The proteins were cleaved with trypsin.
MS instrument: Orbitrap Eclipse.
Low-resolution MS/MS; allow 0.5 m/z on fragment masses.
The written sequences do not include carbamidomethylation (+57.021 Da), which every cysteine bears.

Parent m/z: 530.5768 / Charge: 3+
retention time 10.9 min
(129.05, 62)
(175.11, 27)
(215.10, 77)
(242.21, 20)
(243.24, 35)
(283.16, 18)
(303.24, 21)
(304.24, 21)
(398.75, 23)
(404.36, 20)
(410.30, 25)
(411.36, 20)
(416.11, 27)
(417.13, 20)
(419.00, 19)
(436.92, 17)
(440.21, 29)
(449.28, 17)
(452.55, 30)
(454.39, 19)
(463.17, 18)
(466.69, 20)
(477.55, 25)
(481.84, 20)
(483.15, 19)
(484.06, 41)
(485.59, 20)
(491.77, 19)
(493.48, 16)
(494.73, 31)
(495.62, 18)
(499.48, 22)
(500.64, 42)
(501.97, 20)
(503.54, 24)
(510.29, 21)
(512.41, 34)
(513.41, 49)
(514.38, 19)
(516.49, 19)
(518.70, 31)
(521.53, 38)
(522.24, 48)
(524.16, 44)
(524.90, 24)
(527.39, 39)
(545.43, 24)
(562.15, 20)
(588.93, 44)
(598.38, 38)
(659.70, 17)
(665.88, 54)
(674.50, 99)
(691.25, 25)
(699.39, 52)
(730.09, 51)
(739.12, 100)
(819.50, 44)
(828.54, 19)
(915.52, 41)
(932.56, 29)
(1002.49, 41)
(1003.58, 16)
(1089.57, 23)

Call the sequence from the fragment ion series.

For precursor m/z 530.5768 and charge 3+: neutral mass 1588.709 Da.

Stepping through the y ions from the C-terminus, beginning from water plus a proton (19.018):
y1 175.11: +156.09 = R
y2 303.24: +128.13 = K/Q
y3 440.21: +136.97 = H
y4 527.39: +87.18 = S
y5 598.38: +70.99 = A
y6 699.39: +101.01 = T
y7 828.54: +129.15 = E
y8 915.52: +86.98 = S
y9 1002.49: +86.97 = S
y10 1089.57: +87.08 = S
Going from the last y ion to the whole peptide (MH+): 500.15 = a gap, left open

Sequence with mass gaps: <500.15>SSSETASH(K/Q)R.

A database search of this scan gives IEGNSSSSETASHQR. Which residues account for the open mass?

IEGNS accounts for the 500.15 gap (calc. 500.223).
Whole peptide: calculated 1588.708 Da, measured 1588.709.

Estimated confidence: high, 99%
Peaks accounted for: y14^2 (739.12); y13^2 (674.50); a2 (215.10); y6 (699.39); y11^2 (588.93); y8 (915.52); y9 (1002.49); y4 (527.39); y5 (598.38); b2 (243.24); y3 (440.21); y1 (175.11); precursor-H2O^3 (524.90); y10^2 (545.43); y10 (1089.57); y2 (303.24); y4-NH3 (510.29); y9^2 (501.97); y7 (828.54); y9 isotope (1003.58)